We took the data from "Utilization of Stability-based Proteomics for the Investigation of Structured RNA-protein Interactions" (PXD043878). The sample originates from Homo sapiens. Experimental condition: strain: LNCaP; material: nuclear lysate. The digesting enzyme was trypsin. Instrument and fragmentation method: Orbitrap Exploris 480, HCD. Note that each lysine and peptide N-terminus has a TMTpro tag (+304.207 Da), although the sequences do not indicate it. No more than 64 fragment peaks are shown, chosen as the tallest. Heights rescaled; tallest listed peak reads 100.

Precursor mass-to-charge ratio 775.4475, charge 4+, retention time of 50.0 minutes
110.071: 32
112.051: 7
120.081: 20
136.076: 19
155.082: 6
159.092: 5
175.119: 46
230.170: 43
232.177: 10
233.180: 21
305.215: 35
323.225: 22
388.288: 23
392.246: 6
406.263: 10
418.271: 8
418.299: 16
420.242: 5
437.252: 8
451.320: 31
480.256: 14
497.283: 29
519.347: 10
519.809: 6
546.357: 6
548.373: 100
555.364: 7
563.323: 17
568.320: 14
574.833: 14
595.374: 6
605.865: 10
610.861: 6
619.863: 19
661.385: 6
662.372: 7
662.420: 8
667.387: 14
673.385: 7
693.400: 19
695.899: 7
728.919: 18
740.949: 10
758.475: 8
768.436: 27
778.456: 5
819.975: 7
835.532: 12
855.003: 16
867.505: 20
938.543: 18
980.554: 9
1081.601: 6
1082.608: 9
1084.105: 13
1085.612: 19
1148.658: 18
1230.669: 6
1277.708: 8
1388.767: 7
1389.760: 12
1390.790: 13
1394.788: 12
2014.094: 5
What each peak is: 175.119 -> y1 +R | 835.532 -> y4 +KVE | 418.271 -> y4++ | 1148.658 -> y7 +PTD | 574.833 -> y7++ | 1277.708 -> y8 +E | 1390.790 -> y9 +I | 695.899 -> y9++ | 406.263 -> b1 +T | 519.347 -> b2 +L | 555.364 -> b5++ +TGK | 740.949 -> b8++ +EIE | 855.003 -> b10++ +ID | 546.357 -> b5-H2O++ | 305.215 -> whole tag
Peptide candidates:
* TLTGKEIEIDIEPTDKVER - 0.99
Error: -2.7 ppm
Explained intensity: 23%
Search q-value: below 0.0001
From protein: Ubiquitin-like protein NEDD8 (NEDD8, Q15843)
Taxon: Homo sapiens